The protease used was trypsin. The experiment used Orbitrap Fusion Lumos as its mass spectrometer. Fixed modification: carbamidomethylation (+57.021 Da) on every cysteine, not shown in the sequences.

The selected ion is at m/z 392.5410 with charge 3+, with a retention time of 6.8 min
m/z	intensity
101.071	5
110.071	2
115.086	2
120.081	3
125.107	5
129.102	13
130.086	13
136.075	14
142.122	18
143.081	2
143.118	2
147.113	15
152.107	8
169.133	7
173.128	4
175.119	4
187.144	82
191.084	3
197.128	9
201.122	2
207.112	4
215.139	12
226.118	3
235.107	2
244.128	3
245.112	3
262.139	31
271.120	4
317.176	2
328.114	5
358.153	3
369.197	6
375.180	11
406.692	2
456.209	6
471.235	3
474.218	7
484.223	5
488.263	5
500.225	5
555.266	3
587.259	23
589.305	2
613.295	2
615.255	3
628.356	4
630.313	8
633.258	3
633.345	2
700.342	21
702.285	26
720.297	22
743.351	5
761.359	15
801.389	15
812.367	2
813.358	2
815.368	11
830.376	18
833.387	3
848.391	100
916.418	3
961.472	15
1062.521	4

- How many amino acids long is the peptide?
  Residue count: 10.

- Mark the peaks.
  129.102 = y1-H2O, 130.086 = y1-NH3, 147.113 = y1, 173.128 = internal-LS-CO, 187.144 = a2, 197.128 = b2-H2O, 201.122 = internal-LS, 215.139 = b2, 244.128 = y2-H2O, 245.112 = y2-NH3, 262.139 = y2, 328.114 = internal-PDD, 375.180 = internal-SMR, 456.209 = y4-H2O, 474.218 = y4, 488.263 = internal-LSMR, 500.225 = internal-MRPD, 613.295 = y5-NH3, 630.313 = y5, 743.351 = y6-H2O, 761.359 = y6, 830.376 = y7-H2O, 848.391 = y7, 961.472 = y8, 1062.521 = y9

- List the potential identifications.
  LTLSMRPDDK
Chance of being right: 99%

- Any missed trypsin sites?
  None.